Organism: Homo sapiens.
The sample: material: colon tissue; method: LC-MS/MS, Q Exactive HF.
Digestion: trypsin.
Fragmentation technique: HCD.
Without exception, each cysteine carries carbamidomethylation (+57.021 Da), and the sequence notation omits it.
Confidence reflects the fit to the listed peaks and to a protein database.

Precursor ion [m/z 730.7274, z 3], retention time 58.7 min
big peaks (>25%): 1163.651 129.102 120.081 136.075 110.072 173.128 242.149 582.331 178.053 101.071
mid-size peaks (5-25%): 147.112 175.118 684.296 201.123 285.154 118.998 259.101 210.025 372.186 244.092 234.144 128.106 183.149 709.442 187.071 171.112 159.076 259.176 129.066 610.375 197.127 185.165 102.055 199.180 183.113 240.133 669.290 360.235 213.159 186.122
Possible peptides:
  AGLQDASGNLVPLEDVHIKGR via the M+1 peak | 0.90
Formula: C94H157N29O31
Monoisotopic mass: 2188.1600 Da
Explained intensity: 44%
Bonds covered: 7 of 20
From protein: Protein mono-ADP-ribosyltransferase PARP4 (PARP4, Q9UKK3)
Protein positions: 611-631
Species: Homo sapiens
Residues whose order the peaks leave open: A1-G2, Q4-V11, P12-D15, H17-I18, K19-G20
Fragment matches: 175.118 [y(1)], 360.235 [y(3)], 610.375 [y(5)], 709.442 [y(6)], 1163.651 [y(10)], 582.331 [y(10) 2+], 129.066 [b(2)], 242.149 [b(3)], 101.071 [a(2)], 259.101 [internal SGN], 285.154 [internal GNL], 372.186 [internal SGNL], 102.055 [imm E], 110.072 [imm H]